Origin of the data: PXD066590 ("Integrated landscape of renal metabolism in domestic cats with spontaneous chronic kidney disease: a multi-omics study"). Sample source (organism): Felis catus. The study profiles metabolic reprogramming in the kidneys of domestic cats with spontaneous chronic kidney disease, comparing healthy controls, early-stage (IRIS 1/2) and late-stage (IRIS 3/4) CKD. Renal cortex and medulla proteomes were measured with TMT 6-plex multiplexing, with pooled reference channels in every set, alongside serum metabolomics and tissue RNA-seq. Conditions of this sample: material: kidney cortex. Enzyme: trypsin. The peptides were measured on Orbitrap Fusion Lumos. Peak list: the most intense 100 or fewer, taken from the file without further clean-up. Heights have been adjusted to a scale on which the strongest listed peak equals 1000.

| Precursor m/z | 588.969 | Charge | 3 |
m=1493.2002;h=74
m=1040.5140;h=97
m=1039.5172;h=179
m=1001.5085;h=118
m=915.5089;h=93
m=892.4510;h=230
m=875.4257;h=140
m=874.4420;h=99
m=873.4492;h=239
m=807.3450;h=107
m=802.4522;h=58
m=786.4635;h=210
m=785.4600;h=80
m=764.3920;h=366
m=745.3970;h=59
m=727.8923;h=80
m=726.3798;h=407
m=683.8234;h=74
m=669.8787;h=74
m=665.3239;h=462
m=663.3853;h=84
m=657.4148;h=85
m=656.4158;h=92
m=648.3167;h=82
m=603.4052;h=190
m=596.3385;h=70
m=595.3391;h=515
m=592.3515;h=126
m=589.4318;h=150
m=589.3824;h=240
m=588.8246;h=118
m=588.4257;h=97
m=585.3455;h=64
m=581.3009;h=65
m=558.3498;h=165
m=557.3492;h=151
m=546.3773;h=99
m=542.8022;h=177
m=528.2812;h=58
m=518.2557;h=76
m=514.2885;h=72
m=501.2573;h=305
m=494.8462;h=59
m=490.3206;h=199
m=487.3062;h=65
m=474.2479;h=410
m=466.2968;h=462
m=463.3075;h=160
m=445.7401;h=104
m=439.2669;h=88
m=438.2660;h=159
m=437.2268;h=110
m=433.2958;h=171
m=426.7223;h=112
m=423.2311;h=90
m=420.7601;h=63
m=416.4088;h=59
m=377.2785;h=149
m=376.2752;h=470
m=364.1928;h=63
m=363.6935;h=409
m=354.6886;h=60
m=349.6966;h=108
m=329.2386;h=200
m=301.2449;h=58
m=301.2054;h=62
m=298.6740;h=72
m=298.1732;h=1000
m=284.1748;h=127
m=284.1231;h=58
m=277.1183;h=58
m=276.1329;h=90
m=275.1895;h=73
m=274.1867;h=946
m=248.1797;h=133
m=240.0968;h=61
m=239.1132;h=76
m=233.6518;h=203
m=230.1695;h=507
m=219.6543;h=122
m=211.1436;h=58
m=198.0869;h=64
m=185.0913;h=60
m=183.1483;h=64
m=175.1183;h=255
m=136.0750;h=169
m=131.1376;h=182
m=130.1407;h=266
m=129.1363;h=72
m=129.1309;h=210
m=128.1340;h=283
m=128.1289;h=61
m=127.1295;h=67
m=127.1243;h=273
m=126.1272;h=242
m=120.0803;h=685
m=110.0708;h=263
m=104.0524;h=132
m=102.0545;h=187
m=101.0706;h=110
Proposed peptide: [TMT6plex]-VHEMFQVFEDVR
Assignment confidence: secure
Modified residues: a TMT 6/10/11-plex tag on the N-terminus | Elemental formula: C77[13C]4H122N19[15N]O22S | Source protein: ATP binding cassette subfamily D member 1 (ABCD1, A0ABI7VXG5) | Precursor neutral mass: 1763.885 Da | Residues the ladder does not order: E9-D10
Fragment ions: immonium Q = 101.0706; immonium E = 102.0545; immonium M = 104.0524; immonium H = 110.0708; immonium F = 120.0803; reporter ion = 126.1272; reporter ion = 127.1243; reporter ion = 127.1295; reporter ion = 128.1289; reporter ion = 128.1340; reporter ion = 129.1309; reporter ion = 129.1363; reporter ion = 130.1407; reporter ion = 131.1376; y1 = 175.1183; intact tag = 230.1695; b2++ = 233.6518; y2 = 274.1867; y2 iso1 = 275.1895; internal-FQ = 276.1329; internal-FE = 277.1183; b3++ = 298.1732; b3++ iso1 = 298.6740; a1 = 301.2449; b1 = 329.2386; b4-H2O++ = 354.6886; b4++ = 363.6935; b4++ iso1 = 364.1928; b5++ = 437.2268; b2 = 466.2968; b6++ = 501.2573; y4 = 518.2557; b3 = 595.3391; b3 iso1 = 596.3385; y5 = 665.3239; b4 = 726.3798; y6 = 764.3920; b5 = 873.4492; y7-H2O = 874.4420; y7-NH3 = 875.4257; y7 = 892.4510; b6 = 1001.5085; y8 = 1039.5172; y8 iso1 = 1040.5140